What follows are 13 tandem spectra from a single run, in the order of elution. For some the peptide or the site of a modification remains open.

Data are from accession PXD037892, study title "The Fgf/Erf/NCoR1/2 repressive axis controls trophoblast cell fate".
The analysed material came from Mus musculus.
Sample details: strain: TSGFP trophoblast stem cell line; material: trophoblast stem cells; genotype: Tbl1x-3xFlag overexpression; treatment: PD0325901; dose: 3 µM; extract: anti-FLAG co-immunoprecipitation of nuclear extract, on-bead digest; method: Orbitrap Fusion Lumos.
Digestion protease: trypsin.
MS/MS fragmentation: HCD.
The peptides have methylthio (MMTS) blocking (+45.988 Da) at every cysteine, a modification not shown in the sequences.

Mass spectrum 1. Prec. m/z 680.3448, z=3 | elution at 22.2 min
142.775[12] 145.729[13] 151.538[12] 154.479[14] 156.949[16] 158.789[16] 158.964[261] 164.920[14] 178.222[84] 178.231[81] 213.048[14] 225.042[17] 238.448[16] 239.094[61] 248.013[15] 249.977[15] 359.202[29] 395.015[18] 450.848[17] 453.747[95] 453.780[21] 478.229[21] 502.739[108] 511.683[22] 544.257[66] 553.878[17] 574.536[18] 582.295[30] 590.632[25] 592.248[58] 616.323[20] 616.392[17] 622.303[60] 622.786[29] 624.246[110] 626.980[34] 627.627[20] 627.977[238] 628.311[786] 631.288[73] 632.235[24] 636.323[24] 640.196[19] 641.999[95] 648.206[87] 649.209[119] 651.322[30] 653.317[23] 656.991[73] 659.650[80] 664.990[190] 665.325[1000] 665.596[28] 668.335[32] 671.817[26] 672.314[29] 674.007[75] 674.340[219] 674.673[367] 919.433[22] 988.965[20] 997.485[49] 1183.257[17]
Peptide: unassigned

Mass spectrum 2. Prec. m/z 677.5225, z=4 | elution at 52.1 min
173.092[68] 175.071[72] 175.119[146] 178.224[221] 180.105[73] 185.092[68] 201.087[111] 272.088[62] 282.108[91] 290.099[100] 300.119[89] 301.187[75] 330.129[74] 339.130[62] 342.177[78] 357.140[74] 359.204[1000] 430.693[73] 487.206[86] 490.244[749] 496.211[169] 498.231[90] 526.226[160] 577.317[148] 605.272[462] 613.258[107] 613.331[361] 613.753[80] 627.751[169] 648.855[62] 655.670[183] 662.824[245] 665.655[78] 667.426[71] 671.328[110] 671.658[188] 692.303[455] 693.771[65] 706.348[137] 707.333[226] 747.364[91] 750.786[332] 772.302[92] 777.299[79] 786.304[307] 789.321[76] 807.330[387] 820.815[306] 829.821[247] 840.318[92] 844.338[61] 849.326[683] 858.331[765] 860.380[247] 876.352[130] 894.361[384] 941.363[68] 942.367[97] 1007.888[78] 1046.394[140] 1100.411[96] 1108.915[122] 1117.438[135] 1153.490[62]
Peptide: no confident match

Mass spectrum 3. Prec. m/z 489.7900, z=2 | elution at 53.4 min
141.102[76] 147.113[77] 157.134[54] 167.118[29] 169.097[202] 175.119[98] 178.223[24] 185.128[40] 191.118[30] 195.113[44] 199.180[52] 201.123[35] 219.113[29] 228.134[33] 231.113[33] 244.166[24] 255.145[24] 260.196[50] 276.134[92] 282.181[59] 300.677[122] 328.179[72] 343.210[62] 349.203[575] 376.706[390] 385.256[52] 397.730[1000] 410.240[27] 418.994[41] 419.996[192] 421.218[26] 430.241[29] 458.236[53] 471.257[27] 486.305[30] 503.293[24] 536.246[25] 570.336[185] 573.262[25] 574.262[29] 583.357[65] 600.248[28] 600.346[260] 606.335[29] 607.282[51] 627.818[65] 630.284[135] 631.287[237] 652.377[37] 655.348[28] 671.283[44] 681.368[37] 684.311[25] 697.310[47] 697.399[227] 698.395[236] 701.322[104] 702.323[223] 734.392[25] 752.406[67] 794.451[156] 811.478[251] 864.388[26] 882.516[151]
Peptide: LAPPPSAVAR
Conf.: medium, 75%
Not ruled out: anything else [very low, 25%]
Annotated peaks: {"y1": 175.119, "y5": 503.293, "y6": 600.346, "y6 2+": 300.677, "y7": 697.399, "y7 2+": 349.203, "y8": 794.451, "y8 2+": 397.730, "b2": 185.128, "b3": 282.181, "b2-H2O": 167.118, "a2": 157.134}

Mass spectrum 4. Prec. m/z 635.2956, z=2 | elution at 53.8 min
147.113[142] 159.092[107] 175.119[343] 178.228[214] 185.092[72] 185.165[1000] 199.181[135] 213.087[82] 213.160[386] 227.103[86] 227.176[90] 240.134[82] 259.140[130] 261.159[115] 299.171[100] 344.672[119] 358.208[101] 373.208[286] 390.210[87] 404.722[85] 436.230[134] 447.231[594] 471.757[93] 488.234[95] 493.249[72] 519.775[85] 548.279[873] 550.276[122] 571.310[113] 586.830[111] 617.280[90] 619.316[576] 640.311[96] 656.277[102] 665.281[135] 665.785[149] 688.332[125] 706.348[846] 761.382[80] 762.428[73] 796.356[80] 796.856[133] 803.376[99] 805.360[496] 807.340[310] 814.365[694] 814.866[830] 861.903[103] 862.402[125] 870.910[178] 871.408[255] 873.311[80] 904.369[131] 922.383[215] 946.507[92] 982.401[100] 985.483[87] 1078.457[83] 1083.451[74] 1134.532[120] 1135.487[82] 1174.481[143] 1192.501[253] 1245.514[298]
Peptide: not identified

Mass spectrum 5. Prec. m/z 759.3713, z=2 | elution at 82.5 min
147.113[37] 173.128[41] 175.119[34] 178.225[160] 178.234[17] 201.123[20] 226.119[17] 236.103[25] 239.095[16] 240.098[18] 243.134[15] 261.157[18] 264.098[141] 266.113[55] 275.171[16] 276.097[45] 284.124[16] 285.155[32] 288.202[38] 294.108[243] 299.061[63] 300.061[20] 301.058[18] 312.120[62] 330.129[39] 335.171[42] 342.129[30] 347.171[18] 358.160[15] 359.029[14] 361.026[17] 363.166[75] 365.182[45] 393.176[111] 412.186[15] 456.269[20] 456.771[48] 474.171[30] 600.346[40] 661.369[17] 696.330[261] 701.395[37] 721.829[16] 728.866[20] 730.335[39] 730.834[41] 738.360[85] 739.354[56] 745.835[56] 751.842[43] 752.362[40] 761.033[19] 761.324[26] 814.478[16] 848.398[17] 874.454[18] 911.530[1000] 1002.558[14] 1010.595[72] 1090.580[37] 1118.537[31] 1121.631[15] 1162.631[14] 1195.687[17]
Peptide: no reliable match

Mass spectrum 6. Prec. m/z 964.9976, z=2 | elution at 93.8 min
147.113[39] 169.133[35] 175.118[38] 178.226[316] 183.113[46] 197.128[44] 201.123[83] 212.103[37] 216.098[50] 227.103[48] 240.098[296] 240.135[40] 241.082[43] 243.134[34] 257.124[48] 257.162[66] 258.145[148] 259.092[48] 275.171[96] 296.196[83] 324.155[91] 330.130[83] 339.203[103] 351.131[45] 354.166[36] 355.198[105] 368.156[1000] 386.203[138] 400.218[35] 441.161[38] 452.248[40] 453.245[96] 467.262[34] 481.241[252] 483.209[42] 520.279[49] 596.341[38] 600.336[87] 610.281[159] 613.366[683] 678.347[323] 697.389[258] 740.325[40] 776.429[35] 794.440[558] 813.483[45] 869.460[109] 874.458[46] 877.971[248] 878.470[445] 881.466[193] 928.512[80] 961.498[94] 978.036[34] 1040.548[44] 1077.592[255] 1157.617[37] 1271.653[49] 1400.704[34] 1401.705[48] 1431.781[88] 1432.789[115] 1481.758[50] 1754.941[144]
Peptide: VTLSQENTQDSLPLQQK
Conf.: high, 99%
Matched intensity: 23% | Taxon: Mus musculus | Order taken from the database: V1-T2, L3-Q5, T8-Q9, S11-L12, P13-Q15
Annotated peaks: {"y1": 147.113, "y2": 275.171, "y5": 613.366, "y7": 813.483, "y8": 928.512, "y10": 1157.617, "y11": 1271.653, "y12": 1400.704, "b2": 201.123, "y2-H2O": 257.162, "y2-NH3": 258.145, "y3-NH3": 386.203, "y5-NH3": 596.341, "y9-NH3 2+": 520.279, "b2-H2O": 183.113, "b3-H2O": 296.196, "int(PLQ)": 339.203, "int(PLQQ)": 467.262, "y12 iso1": 1401.705}

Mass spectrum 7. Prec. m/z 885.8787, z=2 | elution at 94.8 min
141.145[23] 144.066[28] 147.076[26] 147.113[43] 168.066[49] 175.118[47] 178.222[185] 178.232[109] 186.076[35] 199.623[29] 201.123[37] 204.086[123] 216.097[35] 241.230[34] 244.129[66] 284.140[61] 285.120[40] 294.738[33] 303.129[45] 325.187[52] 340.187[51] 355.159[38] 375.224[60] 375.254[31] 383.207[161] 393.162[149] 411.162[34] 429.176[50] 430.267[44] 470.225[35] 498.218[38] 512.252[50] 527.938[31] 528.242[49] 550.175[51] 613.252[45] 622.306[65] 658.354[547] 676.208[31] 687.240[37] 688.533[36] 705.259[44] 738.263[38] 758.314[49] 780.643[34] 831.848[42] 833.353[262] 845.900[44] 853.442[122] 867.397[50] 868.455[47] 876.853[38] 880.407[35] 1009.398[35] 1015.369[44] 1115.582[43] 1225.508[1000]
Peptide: SSQSGVPLECDTKPCK
Conf.: medium, 80%
Not ruled out: anything else [very low, 20%]
Annotated peaks: {"y1": 147.113, "y3": 393.162, "y5": 622.306, "y8": 1015.369, "y10": 1225.508, "y10 2+": 613.252, "b3": 303.129, "y15-H2O 2+": 833.353, "b3-H2O": 285.120, "b5-H2O": 429.176, "b6-H2O": 528.242, "a2": 147.076, "int(SGV)": 244.129, "int(PLE)": 340.187, "int(PLECDT)": 705.259}

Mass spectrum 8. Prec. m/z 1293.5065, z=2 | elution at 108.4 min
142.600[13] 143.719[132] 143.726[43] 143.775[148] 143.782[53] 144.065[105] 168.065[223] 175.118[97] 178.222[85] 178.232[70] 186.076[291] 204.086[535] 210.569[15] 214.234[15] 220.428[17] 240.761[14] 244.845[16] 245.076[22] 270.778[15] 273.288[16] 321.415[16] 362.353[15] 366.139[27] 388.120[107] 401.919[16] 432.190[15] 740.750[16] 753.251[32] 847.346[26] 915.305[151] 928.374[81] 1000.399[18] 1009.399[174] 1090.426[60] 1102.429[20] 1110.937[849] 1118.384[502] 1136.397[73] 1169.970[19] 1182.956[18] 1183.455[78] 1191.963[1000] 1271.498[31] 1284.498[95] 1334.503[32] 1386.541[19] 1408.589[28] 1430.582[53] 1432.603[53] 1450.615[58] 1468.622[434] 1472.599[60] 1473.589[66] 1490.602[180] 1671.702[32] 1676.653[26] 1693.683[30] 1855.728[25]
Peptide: none found

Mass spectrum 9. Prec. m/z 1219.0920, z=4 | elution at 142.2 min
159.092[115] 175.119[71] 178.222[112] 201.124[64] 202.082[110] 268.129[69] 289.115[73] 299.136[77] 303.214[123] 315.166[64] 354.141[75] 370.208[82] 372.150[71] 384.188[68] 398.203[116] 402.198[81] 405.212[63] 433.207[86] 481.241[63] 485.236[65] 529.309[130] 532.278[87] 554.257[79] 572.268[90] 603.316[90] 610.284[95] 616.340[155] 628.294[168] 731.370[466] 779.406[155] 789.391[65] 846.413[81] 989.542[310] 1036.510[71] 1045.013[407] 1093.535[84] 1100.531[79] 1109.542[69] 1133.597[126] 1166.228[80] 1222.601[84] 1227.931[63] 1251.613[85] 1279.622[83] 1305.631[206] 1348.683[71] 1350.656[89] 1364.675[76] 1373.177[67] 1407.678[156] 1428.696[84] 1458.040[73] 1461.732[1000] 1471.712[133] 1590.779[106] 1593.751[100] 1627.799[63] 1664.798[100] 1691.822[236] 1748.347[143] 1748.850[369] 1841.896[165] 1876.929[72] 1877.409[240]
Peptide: not identified

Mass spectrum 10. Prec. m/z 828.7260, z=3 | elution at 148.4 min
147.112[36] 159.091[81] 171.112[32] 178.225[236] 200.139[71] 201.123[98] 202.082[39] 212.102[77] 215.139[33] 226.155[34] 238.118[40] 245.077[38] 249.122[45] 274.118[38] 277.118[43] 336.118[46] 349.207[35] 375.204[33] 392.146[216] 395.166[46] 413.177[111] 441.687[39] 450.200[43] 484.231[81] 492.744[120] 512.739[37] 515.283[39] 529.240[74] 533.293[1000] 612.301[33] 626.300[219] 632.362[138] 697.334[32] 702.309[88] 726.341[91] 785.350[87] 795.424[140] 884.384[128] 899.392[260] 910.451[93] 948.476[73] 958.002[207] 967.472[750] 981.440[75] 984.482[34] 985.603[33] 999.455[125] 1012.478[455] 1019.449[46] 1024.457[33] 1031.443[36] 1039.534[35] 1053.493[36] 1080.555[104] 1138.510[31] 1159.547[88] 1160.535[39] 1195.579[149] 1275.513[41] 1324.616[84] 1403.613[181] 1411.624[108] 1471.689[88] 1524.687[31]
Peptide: unidentified

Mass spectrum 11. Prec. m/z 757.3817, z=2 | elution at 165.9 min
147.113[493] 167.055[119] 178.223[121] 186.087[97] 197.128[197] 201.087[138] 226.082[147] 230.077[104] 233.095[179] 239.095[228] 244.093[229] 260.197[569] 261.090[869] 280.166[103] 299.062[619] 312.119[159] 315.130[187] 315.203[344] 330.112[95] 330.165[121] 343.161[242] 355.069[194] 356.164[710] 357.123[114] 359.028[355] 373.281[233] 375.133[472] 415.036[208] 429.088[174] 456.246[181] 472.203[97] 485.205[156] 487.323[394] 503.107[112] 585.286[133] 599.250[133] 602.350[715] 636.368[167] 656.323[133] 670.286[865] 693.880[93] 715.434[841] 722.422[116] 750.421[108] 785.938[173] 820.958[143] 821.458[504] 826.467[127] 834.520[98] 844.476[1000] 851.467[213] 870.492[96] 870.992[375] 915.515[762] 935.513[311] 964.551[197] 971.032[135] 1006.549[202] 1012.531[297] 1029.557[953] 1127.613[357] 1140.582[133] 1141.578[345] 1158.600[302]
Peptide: no peptide assigned

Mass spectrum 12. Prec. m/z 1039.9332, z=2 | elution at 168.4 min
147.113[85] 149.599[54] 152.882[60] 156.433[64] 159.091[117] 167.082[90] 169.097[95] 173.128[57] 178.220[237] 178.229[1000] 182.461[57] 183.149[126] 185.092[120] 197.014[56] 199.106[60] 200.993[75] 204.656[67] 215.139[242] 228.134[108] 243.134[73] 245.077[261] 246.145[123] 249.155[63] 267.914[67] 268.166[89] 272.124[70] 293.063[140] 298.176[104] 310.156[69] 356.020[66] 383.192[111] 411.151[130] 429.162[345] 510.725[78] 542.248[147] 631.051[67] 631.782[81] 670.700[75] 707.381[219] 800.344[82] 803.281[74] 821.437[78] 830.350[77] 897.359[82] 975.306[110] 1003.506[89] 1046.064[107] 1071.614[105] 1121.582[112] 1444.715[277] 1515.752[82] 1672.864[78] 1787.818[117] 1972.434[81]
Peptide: not identified

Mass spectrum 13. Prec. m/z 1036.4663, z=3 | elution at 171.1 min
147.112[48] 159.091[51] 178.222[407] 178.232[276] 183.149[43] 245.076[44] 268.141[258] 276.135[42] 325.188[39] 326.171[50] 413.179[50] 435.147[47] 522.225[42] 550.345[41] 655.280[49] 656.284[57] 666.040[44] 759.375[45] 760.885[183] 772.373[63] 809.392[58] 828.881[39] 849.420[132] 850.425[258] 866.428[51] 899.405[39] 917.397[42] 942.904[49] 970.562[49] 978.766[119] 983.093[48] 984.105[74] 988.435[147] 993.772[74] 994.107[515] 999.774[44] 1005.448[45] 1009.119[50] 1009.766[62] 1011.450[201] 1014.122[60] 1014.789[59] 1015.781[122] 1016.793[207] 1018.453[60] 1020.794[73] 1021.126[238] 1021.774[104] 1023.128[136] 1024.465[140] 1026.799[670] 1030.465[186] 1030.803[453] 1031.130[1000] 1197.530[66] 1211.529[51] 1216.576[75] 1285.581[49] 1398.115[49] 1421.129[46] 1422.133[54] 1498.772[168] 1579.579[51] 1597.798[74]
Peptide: unknown